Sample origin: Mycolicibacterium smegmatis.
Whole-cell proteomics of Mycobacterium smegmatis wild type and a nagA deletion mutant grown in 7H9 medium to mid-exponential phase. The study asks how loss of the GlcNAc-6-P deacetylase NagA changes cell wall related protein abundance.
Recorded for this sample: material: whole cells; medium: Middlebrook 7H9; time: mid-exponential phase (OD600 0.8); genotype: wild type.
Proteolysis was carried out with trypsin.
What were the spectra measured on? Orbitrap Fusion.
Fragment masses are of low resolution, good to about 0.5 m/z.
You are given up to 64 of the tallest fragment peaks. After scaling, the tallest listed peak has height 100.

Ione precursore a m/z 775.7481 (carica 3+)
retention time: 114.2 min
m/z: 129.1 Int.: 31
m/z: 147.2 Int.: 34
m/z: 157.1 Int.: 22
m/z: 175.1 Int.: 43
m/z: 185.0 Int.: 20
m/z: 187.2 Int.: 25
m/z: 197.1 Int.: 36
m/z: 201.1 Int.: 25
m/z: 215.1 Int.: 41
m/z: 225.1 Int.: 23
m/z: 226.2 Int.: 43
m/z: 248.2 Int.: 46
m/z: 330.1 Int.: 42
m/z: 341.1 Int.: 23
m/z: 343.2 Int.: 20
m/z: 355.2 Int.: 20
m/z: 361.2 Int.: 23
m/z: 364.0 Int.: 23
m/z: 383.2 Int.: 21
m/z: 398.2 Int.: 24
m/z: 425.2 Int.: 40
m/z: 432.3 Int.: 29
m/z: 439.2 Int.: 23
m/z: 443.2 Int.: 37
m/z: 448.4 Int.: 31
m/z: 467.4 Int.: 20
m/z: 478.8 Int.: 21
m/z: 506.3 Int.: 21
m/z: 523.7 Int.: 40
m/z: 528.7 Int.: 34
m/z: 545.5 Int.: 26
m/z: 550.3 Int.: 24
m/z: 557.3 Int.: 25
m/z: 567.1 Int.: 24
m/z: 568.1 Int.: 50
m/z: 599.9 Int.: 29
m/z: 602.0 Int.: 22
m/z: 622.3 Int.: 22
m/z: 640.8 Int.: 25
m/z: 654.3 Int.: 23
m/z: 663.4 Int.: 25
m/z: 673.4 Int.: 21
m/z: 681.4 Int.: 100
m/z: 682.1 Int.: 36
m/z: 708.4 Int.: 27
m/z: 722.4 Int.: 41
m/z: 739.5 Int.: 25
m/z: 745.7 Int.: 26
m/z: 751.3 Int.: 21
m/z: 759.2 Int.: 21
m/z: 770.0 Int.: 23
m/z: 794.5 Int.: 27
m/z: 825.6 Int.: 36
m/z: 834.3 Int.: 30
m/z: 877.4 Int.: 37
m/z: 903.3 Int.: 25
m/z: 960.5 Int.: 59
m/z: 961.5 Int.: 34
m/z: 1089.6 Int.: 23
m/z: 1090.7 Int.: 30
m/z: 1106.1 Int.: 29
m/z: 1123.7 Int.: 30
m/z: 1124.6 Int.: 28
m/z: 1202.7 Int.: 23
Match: QKTDLRMVVVDYLQLMTSGK, strong
Modifications: none
Formula: C101H173N27O31S2
Precursor mass error: -0.3 ppm
Matched intensity: 16%
Cleavages seen: 4 of 19
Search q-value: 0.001
From protein: Replicative DNA helicase (MSMEI_4497, I7GCK4)
Species: Mycolicibacterium smegmatis
Order not fixed by the main ion series: Q1-Y12, L13-L15, M16-S18
Peak annotations: 147.2 = y1; 877.4 = y8; 439.2 = y8++; 602.0 = b15+++; 708.4 = b18+++; 187.2 = y2-NH3; 506.3 = y5-NH3; 341.1 = b3-NH3; 330.1 = a3; 129.1 = y1-H2O or b2++; 770.0 = parent-H2O+++